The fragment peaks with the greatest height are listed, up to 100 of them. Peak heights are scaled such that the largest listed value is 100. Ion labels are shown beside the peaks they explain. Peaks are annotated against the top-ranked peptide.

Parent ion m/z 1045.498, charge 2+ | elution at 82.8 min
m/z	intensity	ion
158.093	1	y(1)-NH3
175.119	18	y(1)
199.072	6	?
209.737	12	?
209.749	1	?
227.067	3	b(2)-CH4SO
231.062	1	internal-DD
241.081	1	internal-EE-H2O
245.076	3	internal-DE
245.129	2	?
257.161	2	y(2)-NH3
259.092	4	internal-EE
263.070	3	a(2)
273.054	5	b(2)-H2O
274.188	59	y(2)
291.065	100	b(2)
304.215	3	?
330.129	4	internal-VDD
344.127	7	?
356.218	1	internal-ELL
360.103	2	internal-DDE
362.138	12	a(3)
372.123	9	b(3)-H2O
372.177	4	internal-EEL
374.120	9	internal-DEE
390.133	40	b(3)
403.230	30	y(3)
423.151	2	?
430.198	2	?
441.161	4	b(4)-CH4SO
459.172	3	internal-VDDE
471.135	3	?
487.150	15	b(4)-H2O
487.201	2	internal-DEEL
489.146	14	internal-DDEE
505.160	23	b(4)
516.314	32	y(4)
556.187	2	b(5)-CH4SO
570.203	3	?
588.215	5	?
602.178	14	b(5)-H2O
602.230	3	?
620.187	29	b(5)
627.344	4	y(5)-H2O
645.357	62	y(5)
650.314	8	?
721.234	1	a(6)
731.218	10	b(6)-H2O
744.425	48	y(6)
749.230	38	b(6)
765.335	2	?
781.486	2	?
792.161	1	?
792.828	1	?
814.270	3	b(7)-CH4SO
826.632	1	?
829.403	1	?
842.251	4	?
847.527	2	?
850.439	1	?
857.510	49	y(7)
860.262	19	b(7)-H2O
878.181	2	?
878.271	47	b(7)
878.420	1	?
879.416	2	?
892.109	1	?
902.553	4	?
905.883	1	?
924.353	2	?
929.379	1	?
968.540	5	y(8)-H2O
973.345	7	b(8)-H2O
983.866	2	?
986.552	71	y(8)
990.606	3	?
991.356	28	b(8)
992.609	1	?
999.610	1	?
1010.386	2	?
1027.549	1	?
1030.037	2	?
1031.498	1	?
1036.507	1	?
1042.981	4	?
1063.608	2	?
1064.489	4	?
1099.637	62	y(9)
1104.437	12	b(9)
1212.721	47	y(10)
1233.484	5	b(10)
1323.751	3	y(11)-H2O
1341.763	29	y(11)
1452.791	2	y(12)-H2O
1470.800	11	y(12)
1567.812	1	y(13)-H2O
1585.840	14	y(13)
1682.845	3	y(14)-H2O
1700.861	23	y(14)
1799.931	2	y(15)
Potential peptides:
* (+27.99)-DM(+15.99)VDDEELLELVELEVR | 0.85
Calculated monoisotopic mass: 2088.9773 Da; Intensity explained: 90%; Backbone bonds with an ion: 15 of 16; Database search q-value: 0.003; Protein: Elongation factor Tu (tuf, P74227); Position in protein: 139-155; Organism: Synechocystis sp.; Residues whose order the peaks leave open: D1-M2

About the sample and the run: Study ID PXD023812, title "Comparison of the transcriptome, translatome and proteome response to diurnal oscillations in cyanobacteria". Sample organism: Synechocystis sp. PCC 6803 substr. GT-I. Sample conditions: strain: PCC 6803 substrain GT-I; material: cells; medium: BG-11; setting: turbidostat photobioreactor, artificial day-night light regime, 7% CO2. Cleavage enzyme: trypsin. The fragmentation method was HCD, and the measurements were made on Q Exactive HF.